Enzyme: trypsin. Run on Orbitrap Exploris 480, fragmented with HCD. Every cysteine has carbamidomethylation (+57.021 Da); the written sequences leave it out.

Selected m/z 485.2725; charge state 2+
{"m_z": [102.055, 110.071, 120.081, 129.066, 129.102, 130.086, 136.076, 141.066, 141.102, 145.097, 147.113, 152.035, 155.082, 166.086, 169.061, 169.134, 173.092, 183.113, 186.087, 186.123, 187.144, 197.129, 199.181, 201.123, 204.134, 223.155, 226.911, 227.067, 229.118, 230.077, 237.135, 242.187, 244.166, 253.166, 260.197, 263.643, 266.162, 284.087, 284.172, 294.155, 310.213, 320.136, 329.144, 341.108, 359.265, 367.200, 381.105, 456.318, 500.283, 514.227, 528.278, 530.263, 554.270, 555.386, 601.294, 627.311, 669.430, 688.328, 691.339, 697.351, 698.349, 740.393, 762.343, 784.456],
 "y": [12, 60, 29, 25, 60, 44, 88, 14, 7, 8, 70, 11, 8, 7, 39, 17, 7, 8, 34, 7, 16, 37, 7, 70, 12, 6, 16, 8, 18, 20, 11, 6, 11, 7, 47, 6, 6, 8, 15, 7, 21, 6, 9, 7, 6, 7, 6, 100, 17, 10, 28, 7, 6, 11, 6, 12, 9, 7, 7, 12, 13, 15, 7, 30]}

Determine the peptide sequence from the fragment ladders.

Neutral precursor mass: 968.530 Da, from m/z 485.2725 at charge 2+.

y series from the C-terminal end, starting value H2O + H+ (19.018):
y1 147.113: +128.095 = K
y2 260.197: +113.084 = L/I
y3 359.265: +99.068 = V
y4 456.318: +97.053 = P
y5 555.386: +99.068 = V
y6 669.430: +114.044 = N
y7 784.456: +115.026 = D
Final y -> MH+: 185.08 = a gap, perhaps A + N, or G + Q

Reading the b ions from the N-terminus, with a proton (1.007) as the start:
b2 186.087: +185.080 = a gap, perhaps A + N, or G + Q
b(n) 514.227: +328.140 = an unassigned stretch

Result: <gap 185.080>DNVPVLK, incomplete where a mass is shown. I and L are not distinguished.

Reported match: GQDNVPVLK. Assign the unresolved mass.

185.080 = GQ (calculated 185.080)
Peptide mass: 968.529 Da (calculated).

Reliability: 99%
What each peak is:
- y1-H2O, 129.102
- y1-NH3, 130.086
- y1, 147.113
- b2-NH3, 169.061
- b2, 186.087
- y2-H2O, 242.187
- y2, 260.197
- b3-NH3, 284.087
- int(PVL), 310.213
- int(DNV), 329.144
- y3, 359.265
- y4, 456.318
- b5, 514.227
- y5, 555.386
- y6, 669.430
- y7, 784.456